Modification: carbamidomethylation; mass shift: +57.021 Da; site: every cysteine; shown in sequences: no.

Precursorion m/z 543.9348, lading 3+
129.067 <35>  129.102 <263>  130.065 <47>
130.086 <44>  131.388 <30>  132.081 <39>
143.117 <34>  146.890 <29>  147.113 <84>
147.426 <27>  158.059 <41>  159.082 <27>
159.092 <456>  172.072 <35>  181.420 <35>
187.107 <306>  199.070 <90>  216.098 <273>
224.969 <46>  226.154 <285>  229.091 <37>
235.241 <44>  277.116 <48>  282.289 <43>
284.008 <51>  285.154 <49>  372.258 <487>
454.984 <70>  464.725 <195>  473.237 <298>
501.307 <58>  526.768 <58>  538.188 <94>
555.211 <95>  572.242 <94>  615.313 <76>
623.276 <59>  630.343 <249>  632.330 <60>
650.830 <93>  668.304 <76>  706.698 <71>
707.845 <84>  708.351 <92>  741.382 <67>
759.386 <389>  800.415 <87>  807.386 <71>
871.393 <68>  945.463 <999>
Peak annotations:
147.113 → y1 +K
372.258 → y3 +PK
501.307 → y4 +E
630.343 → y5 +E
759.386 → y6 +E
945.463 → y7 +W
473.237 → y7²⁺
615.313 → y10²⁺ +NGI
650.830 → y11²⁺ +A
707.845 → y12²⁺ +N
216.098 → b2 +TN
572.242 → b6
871.393 → b8 +IW
129.102 → y1-H2O
130.086 → y1-NH3
741.382 → y6-H2O
464.725 → y7-NH3²⁺
199.070 → b2-NH3
555.211 → b6-NH3
668.304 → b7-NH3
172.072 → internal-NG
226.154 → internal-PK
229.091 → internal-NN
285.154 → internal-NGI
159.092 → immonium W
708.351 → y12²⁺ isotope
First choice: TNNANGIWEEEPKK
Match confidence: secure
PTMs: none | Molecular formula: C70H108N20O25 | Precursor mass error: +1.9 ppm | Protein: DNA-directed RNA polymerase I subunit RPA43 (POLR1F, Q3B726)

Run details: The biological material was derived from Homo sapiens. Ions fragmented via HCD.